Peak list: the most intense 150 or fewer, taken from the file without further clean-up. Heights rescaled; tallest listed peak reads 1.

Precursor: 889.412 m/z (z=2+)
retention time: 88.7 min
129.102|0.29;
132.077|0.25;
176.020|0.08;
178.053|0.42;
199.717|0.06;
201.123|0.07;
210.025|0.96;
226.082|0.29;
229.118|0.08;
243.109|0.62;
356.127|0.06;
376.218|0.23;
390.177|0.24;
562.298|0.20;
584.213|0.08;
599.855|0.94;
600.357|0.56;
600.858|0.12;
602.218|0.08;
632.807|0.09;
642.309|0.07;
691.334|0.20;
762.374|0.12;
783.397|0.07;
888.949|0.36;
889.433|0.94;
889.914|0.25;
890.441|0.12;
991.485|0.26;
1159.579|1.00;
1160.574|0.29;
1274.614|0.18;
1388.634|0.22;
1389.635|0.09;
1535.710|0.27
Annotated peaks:
- 1159.579: y10+
- 243.109: b2+
- 1160.574: y10+ isotope
- 226.082: b2-NH3+
- 129.102: y1-H2O+
- 1535.710: y13+
- 991.485: y8+
- 390.177: b3+
- 376.218: y3+
- 1388.634: y12+
- 562.298: y4+
- 691.334: y5+
- 1274.614: y11+
- 762.374: y6+
- 1389.635: y12+ isotope
- 602.218: b5-NH3+
Best candidate: NQFNDPATQAEWTQK
ID confidence: 0.99
Lower-ranked matches: n/a
Mods: none
Calculated mass: 1776.8067 Da
Explained intensity: 45%
Bond coverage: 9 of 14
Measured neutral mass: 1776.809 Da

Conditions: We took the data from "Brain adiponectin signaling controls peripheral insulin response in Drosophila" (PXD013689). Organism of origin: Drosophila melanogaster. Recorded for this sample: material: whole larvae lysate; extract: anti-Myc immunoprecipitation. Protein digestion was performed with trypsin. MS used: Q Exactive.